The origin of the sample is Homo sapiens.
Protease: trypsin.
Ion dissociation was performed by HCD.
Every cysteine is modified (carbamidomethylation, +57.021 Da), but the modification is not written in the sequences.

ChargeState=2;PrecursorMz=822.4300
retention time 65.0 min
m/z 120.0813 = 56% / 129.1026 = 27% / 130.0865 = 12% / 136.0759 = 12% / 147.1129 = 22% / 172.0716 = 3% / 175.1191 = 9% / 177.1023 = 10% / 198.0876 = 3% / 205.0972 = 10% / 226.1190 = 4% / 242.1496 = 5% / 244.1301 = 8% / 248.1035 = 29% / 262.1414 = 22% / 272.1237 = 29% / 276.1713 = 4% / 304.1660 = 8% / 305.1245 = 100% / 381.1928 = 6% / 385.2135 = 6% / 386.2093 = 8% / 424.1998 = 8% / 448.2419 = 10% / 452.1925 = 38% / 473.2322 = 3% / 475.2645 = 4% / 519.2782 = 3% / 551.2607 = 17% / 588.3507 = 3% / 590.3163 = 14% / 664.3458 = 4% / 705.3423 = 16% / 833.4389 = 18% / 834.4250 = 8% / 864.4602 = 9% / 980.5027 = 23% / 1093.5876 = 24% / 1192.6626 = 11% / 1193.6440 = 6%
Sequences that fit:
- (carb)-GFGFVLFKDAASVDK, probable, 90%
Chemical formula: C77H114N18O22
Species: Homo sapiens
Observed mass: 1642.845 Da
Fragment matches: 120.0813 imm(F), 129.1026 y1-H2O, 130.0865 y1-NH3, 147.1129 y1, 177.1023 internal FG-CO, 205.0972 internal FG, 244.1301 y2-H2O, 248.1035 b2, 262.1414 y2, 276.1713 internal FK, 304.1660 internal GFV, 305.1245 b3, 424.1998 a4, 448.2419 y4, 452.1925 b4, 519.2782 y5, 551.2607 b5, 590.3163 y6, 664.3458 b6, 705.3423 y7, 833.4389 y8, 980.5027 y9, 1093.5876 y10, 1192.6626 y11